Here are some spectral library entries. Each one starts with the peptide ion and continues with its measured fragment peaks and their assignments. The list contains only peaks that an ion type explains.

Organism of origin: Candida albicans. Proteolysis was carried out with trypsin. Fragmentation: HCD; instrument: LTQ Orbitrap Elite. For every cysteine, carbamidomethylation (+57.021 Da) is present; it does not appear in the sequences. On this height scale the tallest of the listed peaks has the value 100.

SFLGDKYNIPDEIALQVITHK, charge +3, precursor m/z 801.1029
- 101.072|23 "imm(Q)"
- 110.072|35 "imm(H)"
- 120.082|57 "imm(F)"
- 129.103|90 "y1-H2O"
- 130.087|26 "y1-NH3"
- 136.076|39 "imm(Y)"
- 147.114|55 "y1"
- 207.114|100 "a2"
- 235.109|58 "b2"
- 266.163|15 "y2-H2O"
- 284.174|33 "y2"
- 313.190|17 "int ALQ"
- 342.132|91 "int PDE"
- 385.222|52 "y3"
- 412.259|16 "int ALQV"
- 455.218|20 "int IPDE"
- 498.311|29 "y4"
- 597.374|31 "y5"
- 682.392|17 "y12²⁺"
- 708.413|18 "y6-NH3"
- 725.438|31 "y6"
- 838.527|36 "y7"
- 909.558|59 "y8"
- 925.446|42 "b8"
- 1038.531|62 "b9"
- 1363.773|36 "y12"
- 1379.657|16 "b12"
Conf.: 99%

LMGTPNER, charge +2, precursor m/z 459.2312
- 102.056|15 "imm(E)"
- 104.054|14 "imm(M)"
- 158.094|11 "y1-NH3"
- 175.120|40 "y1"
- 217.138|66 "a2"
- 245.133|12 "b2"
- 498.234|14 "y4-NH3"
- 515.261|36 "y4"
- 616.310|6 "y5"
- 655.321|13 "y6-H2O"
- 673.330|100 "y6"
- 804.374|32 "y7"
Conf.: 99%

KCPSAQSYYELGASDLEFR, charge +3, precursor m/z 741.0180
- 101.072|9 "imm(Q)"
- 102.056|14 "imm(E)"
- 120.082|18 "imm(F)"
- 129.067|4 "int GA"
- 133.044|4 "imm(C(cam))"
- 136.077|100 "imm(Y)"
- 158.093|4 "y1-NH3"
- 171.114|6 "int LG"
- 175.120|12 "y1"
- 215.140|6 "int EL-CO"
- 243.135|6 "int EL"
- 265.120|5 "int YE-CO"
- 289.134|6 "b2"
- 293.115|12 "int YE"
- 305.162|4 "y2-NH3"
- 322.189|20 "y2"
- 371.172|6 "b7-H2O²⁺"
- 384.190|8 "int PSAQ"
- 451.232|6 "y3"
- 452.705|3 "b8-H2O²⁺"
- 564.318|20 "y4"
- 672.318|4 "b6"
- 679.342|9 "y5"
- 759.350|9 "b7"
- 766.377|25 "y6"
- 837.415|17 "y7"
- 876.425|3 "y8-H2O"
- 877.416|4 "y8-NH3"
- 894.436|66 "y8"
- 905.391|4 "b8-NH3"
- 922.414|14 "b8"
- 1007.521|18 "y9"
- 1085.476|5 "b9"
- 1136.565|9 "y10"
- 1214.522|11 "b10"
- 1299.628|4 "y11"
Conf.: 99%